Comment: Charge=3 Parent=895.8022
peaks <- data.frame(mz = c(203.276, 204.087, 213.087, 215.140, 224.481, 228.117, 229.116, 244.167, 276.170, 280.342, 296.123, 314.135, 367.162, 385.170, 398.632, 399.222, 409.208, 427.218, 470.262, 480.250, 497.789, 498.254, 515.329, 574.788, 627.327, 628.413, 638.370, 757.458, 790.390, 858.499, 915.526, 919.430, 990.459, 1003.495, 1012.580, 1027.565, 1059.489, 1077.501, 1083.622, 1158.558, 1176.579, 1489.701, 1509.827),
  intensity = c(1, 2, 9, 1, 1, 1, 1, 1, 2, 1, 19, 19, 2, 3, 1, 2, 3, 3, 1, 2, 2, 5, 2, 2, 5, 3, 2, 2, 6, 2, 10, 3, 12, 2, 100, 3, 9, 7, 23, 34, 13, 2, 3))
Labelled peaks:
- internal PD, 213.087
- internal TI, 215.140
- internal PDT-H2O, 296.123
- internal PDT, 314.135
- internal PGTE, 385.170
- internal PDTI, 427.218
- y9-H2O++, 497.789
- internal PDTIA, 498.254
- y4, 515.329
- b5, 627.327
- y5, 628.413
- y6, 757.458
- b6, 790.390
- y7, 858.499
- y8, 915.526
- b7, 919.430
- b8, 990.459
- y9, 1012.580
- b9-H2O, 1059.489
- b9, 1077.501
- y10, 1083.622
- b10-H2O, 1158.558
- b10, 1176.579
- b13, 1489.701
- y14, 1509.827
Best hit: FTQLHYEASVPDTIAPGTELLQVR
Match confidence: confident
Lower-ranked matches: none close
Mods: none
Molecular formula: C121H189N31O38
Precursor mass error: +1.4 ppm
Share of listed intensity explained: 91%
Cleavages seen: 14 of 23
From protein: Protocadherin Fat 2 (FAT2, Q9NYQ8)
Species: Homo sapiens
Measured neutral mass: 2684.385 Da

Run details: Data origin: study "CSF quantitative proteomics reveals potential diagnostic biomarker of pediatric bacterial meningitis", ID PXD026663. The sample comes from Homo sapiens. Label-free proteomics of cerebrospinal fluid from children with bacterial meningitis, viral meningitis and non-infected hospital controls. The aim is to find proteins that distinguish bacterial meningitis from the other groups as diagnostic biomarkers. Sample conditions: material: cerebrospinal fluid. Proteins were cut into peptides with trypsin. Which instrument? Q Exactive. The peak lists were processed by MaxQuant, which moves fragments of known charge to their 1+ m/z.